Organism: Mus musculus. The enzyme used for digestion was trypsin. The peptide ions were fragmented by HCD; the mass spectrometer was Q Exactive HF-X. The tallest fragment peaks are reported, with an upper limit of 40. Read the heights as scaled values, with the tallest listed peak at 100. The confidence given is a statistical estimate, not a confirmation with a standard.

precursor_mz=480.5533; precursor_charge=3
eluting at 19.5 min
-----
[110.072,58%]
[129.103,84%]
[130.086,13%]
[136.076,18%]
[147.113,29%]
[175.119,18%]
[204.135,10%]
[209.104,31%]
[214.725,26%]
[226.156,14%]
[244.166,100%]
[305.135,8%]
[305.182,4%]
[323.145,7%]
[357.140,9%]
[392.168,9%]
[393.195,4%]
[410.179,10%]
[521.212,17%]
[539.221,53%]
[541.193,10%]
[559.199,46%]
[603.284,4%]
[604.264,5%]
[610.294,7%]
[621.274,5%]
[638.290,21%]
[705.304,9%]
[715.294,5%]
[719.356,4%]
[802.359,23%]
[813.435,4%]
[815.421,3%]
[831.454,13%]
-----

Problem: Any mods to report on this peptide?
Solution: No modifications to list.

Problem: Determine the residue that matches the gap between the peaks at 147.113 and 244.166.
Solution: Between the peaks lies a gap of 97.053, matching proline (P), for which the residue mass is 97.053.

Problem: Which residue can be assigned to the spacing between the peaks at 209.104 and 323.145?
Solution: It works out to 114.041, which fits asparagine (N) (residue mass 114.043).

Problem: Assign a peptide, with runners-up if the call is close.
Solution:
* HANSEVPSGDSDPK - 0.99

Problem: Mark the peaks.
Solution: H immonium (110.072) | y1-H2O (129.103) | y1-NH3 (130.086) | y1 (147.113) | b2 (209.104) | y2-H2O (226.156) | y2 (244.166) | b3-H2O (305.135) | b3 (323.145) | internal PSGD (357.140) | b4-H2O (392.168) | b4 (410.179) | b5-H2O (521.212) | b5 (539.221) | internal PSGDSD (559.199) | a6 (610.294) | b6 (638.290) | y7 (705.304) | y8 (802.359)

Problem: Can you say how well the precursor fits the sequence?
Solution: +3.9 ppm, based on a calculated m/z of 480.5514.

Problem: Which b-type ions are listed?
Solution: b2, b3, b4, b5 and b6.

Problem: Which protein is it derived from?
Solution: Zinc finger protein 217 (Zfp217, Q3U0X6), residues 361 to 374.

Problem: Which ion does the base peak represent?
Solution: The signal at m/z 244.166 is annotated y2: the last 2 residues (PK), charge 1+.